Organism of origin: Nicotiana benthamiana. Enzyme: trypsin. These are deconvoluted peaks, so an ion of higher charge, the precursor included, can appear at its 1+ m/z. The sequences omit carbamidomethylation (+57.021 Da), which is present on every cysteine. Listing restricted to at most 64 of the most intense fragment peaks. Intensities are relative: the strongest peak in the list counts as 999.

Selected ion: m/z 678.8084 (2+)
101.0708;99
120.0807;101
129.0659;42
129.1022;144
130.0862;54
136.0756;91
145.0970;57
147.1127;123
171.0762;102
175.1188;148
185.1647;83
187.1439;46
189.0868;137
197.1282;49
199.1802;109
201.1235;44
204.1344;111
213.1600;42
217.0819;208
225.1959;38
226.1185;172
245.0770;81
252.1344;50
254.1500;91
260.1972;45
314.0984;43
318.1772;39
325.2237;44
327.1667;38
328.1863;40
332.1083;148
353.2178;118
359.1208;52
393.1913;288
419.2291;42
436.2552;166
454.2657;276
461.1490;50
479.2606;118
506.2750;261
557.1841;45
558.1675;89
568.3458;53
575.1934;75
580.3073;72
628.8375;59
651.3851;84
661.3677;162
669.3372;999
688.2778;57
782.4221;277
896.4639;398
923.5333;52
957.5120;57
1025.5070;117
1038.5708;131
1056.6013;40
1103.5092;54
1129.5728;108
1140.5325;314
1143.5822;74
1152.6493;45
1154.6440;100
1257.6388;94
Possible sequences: {"TDDENIYISMR": 0.99}
Explained intensity: 52% | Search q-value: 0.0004 | Measured neutral mass: 1355.602 Da | Residues the ladder does not order: T1-D2, S9-M10
Identified fragments: 669.3372 [y5]; 896.4639 [y7]; 1140.5325 [y9]; 393.1913 [y3]; 782.4221 [y6]; 506.2750 [y4]; 217.0819 [b2]; 175.1188 [y1]; 332.1083 [b3]; 189.0868 [a2]; 1025.5070 [y8]; 136.0756 [imm. Y]; 558.1675 [b5-NH3]; 245.0770 [int DE]; 575.1934 [b5]; 688.2778 [b6]; 359.1208 [int DEN]; 461.1490 [b4]; 557.1841 [b5-H2O]; 201.1235 [int IS]; 314.0984 [b3-H2O]